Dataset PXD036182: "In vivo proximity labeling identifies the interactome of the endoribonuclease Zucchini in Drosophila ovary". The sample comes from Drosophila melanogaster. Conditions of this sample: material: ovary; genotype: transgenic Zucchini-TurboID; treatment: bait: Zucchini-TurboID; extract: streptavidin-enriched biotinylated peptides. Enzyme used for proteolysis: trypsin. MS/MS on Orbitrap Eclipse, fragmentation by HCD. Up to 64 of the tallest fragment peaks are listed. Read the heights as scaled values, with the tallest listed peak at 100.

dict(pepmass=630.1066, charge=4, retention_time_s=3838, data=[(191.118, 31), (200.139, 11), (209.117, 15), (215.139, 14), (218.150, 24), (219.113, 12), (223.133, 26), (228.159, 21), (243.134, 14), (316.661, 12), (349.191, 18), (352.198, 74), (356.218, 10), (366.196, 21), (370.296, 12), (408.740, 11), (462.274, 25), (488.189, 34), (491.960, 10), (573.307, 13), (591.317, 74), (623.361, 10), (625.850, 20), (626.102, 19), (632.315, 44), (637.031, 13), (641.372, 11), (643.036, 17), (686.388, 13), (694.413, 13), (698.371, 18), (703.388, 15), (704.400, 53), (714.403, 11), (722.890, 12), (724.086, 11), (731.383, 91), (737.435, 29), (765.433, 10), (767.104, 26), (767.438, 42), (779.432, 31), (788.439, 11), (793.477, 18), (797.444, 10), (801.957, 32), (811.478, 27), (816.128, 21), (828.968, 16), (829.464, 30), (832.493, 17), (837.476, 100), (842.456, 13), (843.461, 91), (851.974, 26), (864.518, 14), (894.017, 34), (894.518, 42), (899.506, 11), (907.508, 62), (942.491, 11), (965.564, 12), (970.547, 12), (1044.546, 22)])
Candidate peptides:
  AFERQVIAELRMLQKIELMAK, almost certain
PTMs: none | Theoretical neutral mass: 2516.3971 Da | Backbone bonds with an ion: 16 of 20 | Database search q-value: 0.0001
Peak assignments: 218.150 (y2); 349.191 (y3); 462.274 (y4); 591.317 (y5); 704.400 (y6); 832.493 (y7); 737.435 (y12^2); 491.960 (y12^3); 801.957 (y13^2); 837.476 (y14^2); 894.017 (y15^2); 724.086 (y18^3); 767.104 (y19^3); 816.128 (y20^3); 219.113 (b2); 632.315 (b5); 316.661 (b5^2); 731.383 (b6); 366.196 (b6^2); 1044.546 (b9); 722.890 (b12^2); 779.432 (b13^2); 843.461 (b14^2); 907.508 (b15^2); 643.036 (b16^3); 200.139 (y2-H2O); 573.307 (y5-H2O); 686.388 (y6-H2O); 828.968 (y14-NH3^2); 191.118 (a2); 703.388 (a6); 625.850 (prec-NH3^4); 215.139 (internal-EL-CO); 243.134 (internal-EL); 356.218 (internal-IEL); 626.102 (prec-NH3^4 13C); 767.438 (y19^3 13C); 829.464 (y14-NH3^2 13C); 894.518 (y15^2 13C)